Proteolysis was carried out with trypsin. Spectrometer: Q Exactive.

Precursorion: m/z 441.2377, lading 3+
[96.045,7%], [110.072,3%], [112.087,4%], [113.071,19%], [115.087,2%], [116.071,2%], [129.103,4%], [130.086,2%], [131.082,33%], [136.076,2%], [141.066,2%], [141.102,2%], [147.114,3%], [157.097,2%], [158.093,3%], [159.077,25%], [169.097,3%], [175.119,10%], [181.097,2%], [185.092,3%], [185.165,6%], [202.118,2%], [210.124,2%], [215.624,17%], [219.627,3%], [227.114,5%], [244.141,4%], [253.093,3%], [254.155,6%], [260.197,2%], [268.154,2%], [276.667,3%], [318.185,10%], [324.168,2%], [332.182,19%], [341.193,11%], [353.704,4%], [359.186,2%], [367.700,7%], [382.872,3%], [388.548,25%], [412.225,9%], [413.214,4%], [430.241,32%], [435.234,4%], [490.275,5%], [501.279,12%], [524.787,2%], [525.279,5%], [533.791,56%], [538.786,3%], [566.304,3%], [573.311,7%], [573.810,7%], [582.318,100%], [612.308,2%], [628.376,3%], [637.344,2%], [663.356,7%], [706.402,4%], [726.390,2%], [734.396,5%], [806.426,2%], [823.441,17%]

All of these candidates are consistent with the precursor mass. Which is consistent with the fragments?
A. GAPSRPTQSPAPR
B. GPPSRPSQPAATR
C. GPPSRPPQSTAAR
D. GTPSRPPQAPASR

Option D: GTPSRPPQAPASR. In terms of matched b and y ions, the counts are 2 for A, 1 for B, 2 for C and 11 for D.

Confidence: 0.99
Interpreted peaks: {"175.12": "y1", "430.24": "y4", "215.62": "y4++", "501.28": "y5", "726.39": "y7", "823.44": "y8", "412.23": "y8++", "490.28": "y9++", "533.79": "y10++", "582.32": "y11++", "388.55": "y11+++", "159.08": "b2", "158.09": "y1-NH3", "244.14": "y2-H2O", "413.21": "y4-NH3", "612.31": "y6-NH3", "524.79": "y10-H2O++", "525.28": "y10-NH3++", "573.31": "y11-H2O++", "573.81": "y11-NH3++", "141.07": "b2-H2O", "131.08": "a2", "435.23": "precursor-H2O+++", "141.10": "int(AP-CO)", "157.10": "int(PS-CO)", "169.10": "int(AP)", "185.09": "int(PS)", "341.19": "int(PSR)", "663.36": "int(PSRPPQ)", "112.09": "imm(R-NH3)"}